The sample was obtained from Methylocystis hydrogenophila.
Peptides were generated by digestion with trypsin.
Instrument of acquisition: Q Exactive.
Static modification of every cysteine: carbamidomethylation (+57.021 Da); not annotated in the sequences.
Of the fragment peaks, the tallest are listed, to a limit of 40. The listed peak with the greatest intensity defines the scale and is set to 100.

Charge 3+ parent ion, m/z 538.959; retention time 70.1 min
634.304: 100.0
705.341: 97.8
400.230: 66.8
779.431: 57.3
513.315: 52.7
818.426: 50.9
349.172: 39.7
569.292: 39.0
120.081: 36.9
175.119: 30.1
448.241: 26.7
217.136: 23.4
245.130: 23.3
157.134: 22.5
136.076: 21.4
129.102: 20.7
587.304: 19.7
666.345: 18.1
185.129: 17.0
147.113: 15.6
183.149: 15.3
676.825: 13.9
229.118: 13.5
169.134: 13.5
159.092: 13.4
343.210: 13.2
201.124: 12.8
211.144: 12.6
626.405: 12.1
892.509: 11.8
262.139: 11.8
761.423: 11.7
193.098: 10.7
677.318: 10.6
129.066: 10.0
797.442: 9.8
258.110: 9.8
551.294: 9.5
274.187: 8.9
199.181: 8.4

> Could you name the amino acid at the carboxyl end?
K (lysine).

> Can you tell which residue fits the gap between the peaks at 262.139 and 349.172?
A gap of 87.033 fits serine (S), residue mass 87.032.

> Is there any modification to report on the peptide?
No, there is none to report.

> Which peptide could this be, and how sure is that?
LDLTGSPILAGEVSDK
Estimated confidence: very high, 99%
Competing matches: none in contention

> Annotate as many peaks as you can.
  129.066 int. AG
  129.102 y1-H2O
  147.113 y1
  157.134 int. LA-CO
  183.149 int. PI-CO
  185.129 int. LA
  201.124 a2
  211.144 int. PI
  229.118 b2
  258.110 int. AGE
  262.139 y2
  349.172 y3
  448.241 y4
  569.292 b6-H2O
  587.304 b6
  634.304 y6
  666.345 b7-H2O
  705.341 y7
  779.431 b8-H2O
  797.442 b8
  818.426 y8
  892.509 b9-H2O

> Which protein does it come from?
Linear amide C-N hydrolase (F7D13_02870, A0ABX6EG14, Methylocystis rosea), residues 321 to 336; the same sequence is also encoded elsewhere (other genes: 1).

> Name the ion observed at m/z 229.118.
It is b2 at m/z 229.118: the first 2 residues (LD), charge 1+.

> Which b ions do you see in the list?
b2, b6 and b8.

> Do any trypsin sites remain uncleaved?
No site was missed.